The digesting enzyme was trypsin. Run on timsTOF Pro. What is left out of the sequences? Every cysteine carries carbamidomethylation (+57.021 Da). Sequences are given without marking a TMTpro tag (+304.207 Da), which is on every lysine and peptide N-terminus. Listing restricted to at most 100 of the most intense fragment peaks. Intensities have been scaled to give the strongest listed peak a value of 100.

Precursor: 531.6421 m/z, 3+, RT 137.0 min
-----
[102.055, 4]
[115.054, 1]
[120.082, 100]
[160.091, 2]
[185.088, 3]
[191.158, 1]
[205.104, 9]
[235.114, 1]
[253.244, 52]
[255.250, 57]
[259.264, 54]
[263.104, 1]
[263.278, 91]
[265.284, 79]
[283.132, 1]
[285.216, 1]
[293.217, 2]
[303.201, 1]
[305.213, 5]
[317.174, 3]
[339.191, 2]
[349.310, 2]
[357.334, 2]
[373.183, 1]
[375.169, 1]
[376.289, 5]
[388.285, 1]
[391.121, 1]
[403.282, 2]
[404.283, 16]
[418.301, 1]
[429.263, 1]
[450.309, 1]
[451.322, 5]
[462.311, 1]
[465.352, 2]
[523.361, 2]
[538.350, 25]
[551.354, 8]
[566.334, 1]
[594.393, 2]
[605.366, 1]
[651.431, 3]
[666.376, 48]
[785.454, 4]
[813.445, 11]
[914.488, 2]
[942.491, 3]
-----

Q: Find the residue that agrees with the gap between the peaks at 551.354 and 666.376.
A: The residue mass of aspartate (D) is 115.027, which matches the gap of 115.022.

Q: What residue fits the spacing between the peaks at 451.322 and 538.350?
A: Taking the difference yields 87.028, in agreement with serine (S), residue mass 87.032.

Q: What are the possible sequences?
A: VFDFELSK, probability 0.99

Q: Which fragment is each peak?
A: imm E at 102.055, imm F at 120.082, tag ion at 305.213, a1 at 376.289, b1 at 404.283, y1 at 451.322, a2 at 523.361, y2 at 538.350, b2 at 551.354, y3 at 651.431, b3 at 666.376, a4 at 785.454, b4 at 813.445, a5 at 914.488, b5 at 942.491

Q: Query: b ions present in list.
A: b1, b2, b3, b4 and b5.

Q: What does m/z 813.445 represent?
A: Peak m/z 813.445 -> b4: the first 4 residues (VFDF), charge 1+.